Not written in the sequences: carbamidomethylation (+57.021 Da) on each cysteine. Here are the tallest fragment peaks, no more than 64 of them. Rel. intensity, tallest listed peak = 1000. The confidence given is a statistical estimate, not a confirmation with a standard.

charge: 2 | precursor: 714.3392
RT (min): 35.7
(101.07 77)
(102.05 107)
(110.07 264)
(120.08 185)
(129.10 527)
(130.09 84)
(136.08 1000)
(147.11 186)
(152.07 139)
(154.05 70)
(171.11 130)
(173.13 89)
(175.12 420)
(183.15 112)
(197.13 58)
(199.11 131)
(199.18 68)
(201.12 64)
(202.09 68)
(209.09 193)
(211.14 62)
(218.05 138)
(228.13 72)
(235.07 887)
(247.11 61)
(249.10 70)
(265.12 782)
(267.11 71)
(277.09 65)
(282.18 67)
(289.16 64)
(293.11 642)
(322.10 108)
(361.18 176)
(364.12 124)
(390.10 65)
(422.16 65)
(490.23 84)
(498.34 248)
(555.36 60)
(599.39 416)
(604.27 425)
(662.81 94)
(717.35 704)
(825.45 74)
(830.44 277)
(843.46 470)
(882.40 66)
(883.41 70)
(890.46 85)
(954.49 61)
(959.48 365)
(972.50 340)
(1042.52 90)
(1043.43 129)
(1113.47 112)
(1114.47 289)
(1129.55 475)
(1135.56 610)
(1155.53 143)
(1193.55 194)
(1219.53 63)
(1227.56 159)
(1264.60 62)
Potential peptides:
* YEYEEDTPIIR	99%
Modified residues: none
Theoretical neutral mass: 1426.6616 Da
Precursor mass error: +1.6 ppm
Explained intensity: 39%
Bonds covered: 7 of 10
Neutral mass: 1426.664 Da
Residues whose order the peaks leave open: E5-D6, P8-I10
Marked peaks: 175.12 y1 | 498.34 y4 | 599.39 y5 | 843.46 y7 | 972.50 y8 | 1135.56 y9 | 1264.60 y10 | 293.11 b2 | 825.45 y7-H2O | 954.49 y8-H2O | 265.12 a2 | 422.16 internal EYE | 102.05 imm(E) | 136.08 imm(Y)

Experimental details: The origin of the sample is Prevotella intermedia ATCC 25611 = DSM 20706. Conditions of this sample: strain: ATCC 25611; medium: brain-heart infusion and tryptic soy broth with hemin, vitamin K and cysteine; time: 24 h growth. The proteins underwent trypsin digestion. What were the spectra measured on? Orbitrap Fusion Lumos.